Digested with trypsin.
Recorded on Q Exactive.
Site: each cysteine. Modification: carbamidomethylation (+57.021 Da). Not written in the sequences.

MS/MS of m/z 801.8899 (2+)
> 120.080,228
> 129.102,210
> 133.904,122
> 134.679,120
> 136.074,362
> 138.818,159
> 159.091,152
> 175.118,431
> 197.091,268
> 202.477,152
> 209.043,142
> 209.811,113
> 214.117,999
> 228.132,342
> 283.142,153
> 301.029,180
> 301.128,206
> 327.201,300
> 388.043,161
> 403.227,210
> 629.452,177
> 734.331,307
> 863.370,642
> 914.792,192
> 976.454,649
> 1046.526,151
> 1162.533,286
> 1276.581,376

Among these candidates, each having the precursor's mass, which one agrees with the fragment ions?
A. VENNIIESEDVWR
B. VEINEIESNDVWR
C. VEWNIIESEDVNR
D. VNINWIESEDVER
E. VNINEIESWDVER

D - VNINWIESEDVER. For the b and y ions, the match counts are 1 for A, 1 for B, 1 for C, 9 for D and 6 for E.

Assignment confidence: 99%
Peak identities: 159.091 [immonium W], 175.118 [y1], 197.091 [b2-NH3], 214.117 [b2], 228.132 [internal NI], 301.128 [internal NW], 327.201 [b3], 403.227 [y3], 734.331 [y6], 863.370 [y7], 976.454 [y8], 1162.533 [y9], 1276.581 [y10]